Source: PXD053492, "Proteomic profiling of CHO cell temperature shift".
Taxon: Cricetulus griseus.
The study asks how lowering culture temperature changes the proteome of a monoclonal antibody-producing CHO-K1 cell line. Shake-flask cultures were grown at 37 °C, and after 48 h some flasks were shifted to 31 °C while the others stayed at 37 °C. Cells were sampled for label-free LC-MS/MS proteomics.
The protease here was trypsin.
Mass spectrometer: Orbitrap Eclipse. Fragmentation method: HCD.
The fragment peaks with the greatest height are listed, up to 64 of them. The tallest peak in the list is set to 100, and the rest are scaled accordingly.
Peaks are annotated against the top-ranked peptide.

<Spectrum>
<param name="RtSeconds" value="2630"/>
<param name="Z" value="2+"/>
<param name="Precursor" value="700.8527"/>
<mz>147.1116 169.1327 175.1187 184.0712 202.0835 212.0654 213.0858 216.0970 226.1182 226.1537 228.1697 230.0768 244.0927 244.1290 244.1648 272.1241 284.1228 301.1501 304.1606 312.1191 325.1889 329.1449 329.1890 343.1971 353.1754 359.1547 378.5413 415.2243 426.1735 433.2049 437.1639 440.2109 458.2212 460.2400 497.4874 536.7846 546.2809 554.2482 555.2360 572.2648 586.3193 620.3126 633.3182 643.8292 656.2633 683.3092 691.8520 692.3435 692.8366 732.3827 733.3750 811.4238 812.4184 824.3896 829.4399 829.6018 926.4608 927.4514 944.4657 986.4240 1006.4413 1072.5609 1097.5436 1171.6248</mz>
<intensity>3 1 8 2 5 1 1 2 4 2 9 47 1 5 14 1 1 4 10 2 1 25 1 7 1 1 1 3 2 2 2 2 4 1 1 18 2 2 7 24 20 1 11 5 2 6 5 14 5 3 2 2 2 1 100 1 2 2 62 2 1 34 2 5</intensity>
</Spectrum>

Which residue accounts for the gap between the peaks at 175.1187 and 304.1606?
Here the gap is 129.0419, a match for glutamate (E) with its residue mass of 129.0426.

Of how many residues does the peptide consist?
A total of 12 residues.

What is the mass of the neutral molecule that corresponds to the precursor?
The calculation (m/z − 1.00728) × 2 returns 1399.691 Da.

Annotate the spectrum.
  175.1187 y1+ +R
  304.1606 y2+ +E
  433.2049 y3+ +E
  633.3182 y5+ +SI
  732.3827 y6+ +V
  829.4399 y7+ +P
  415.2243 y7++
  944.4657 y8+ +D
  1072.5609 y9+ +K
  536.7846 y9++
  1171.6248 y10+ +V
  586.3193 y10++
  643.8292 y11++ +D
  230.0768 b2+ +ND
  329.1449 b3+ +V
  572.2648 b5+ +KD
  1097.5436 b10+
  811.4238 y7-H2O+
  812.4184 y7-NH3+
  926.4608 y8-H2O+
  212.0654 b2-H2O+
  312.1191 b3-NH3+
  440.2109 b4-NH3+
  555.2360 b5-NH3+
  202.0835 a2+
  301.1501 a3+
  691.8520 p-H2O++
  692.3435 p-NH3++
  213.0858 internal DP
  228.1697 internal VK
  244.1290 internal KD
  343.1971 internal DVK
  458.2212 internal DVKD

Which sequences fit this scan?
NDVKDPVSIEER
Probability: 0.99
Other candidates: none

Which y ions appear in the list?
y1, y2, y3, y5, y6, y7, y8, y9, y10 and y11.

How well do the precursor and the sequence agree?
-2.5 ppm, based on a calculated m/z of 700.8544.